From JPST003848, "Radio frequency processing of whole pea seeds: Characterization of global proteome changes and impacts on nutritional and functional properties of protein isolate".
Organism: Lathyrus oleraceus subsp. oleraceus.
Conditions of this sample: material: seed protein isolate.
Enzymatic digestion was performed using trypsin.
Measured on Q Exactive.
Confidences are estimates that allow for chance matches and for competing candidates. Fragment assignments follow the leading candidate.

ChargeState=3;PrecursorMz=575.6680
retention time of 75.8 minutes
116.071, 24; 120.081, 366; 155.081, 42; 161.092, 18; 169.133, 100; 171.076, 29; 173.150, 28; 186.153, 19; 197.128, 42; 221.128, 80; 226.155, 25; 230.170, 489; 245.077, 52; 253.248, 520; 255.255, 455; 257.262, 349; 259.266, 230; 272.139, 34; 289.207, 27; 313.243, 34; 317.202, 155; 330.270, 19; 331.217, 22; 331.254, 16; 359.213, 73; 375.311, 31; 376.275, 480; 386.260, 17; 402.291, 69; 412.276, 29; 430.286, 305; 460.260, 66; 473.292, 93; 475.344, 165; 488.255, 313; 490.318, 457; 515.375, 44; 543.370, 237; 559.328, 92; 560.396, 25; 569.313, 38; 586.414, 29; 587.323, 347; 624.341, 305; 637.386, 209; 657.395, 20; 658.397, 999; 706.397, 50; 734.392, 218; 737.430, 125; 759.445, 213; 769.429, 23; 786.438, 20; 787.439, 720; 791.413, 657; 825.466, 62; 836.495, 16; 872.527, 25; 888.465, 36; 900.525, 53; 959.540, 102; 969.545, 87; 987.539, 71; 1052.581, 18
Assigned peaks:
mz,ion
376.275,y1 +K[TMT6plex]
490.318,y2 +N
637.386,y3 +F
825.466,y5 +ST
317.202,b1 +[TMT6plex]-S
430.286,b2 +L
543.370,b3 +L
658.397,b4 +D
787.439,b5 +E
900.525,b6 +L
473.292,y2-NH3
412.276,b2-H2O
769.429,b5-H2O
969.545,b7-H2O
289.207,a1
402.291,a2
515.375,a3
759.445,a5
872.527,a6
245.077,internal DE
120.081,immonium F
230.170,intact tag
Putative IDs:
- [TMT6plex]-SLLDELSTFNK[TMT6plex] [0.99]
Modified residues: a TMT 6/10/11-plex tag on the N-terminus and a TMT 6/10/11-plex tag on K11
Intensity explained: 51%
Bonds covered: 9 of 10
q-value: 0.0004
From protein: Outer envelope pore protein 16-2, chloroplastic (KIW84_040881, A0A9D5AQE3)
Residues: 45-55